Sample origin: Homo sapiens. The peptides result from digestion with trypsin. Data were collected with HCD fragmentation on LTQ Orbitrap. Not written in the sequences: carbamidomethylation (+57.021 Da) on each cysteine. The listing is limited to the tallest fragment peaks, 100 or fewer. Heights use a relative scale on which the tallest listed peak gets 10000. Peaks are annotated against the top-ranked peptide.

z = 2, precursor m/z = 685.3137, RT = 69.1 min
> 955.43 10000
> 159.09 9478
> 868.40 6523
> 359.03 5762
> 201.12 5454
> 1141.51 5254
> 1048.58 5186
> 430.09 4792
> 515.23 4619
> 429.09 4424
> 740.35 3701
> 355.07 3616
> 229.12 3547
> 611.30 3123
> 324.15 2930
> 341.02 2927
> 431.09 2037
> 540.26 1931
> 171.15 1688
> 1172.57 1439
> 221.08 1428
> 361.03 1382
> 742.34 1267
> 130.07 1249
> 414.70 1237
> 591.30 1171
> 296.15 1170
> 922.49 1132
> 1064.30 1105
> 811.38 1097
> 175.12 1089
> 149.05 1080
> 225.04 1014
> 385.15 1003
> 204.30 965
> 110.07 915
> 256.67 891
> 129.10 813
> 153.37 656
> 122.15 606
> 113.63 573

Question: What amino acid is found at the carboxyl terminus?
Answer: It is arginine (R).

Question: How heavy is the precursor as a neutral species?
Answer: 1368.613 Da, where the mass equals 2 times (m/z − 1.00728).

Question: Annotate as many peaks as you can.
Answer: 175.12 = y1, 540.26 = y4, 611.30 = y5, 740.35 = y6, 811.38 = y7, 868.40 = y8, 955.43 = y9, 1141.51 = y10, 229.12 = b2, 201.12 = a2, 159.09 = W immonium

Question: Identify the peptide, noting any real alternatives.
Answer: VEWSGAEASMFR
Posterior probability: 99%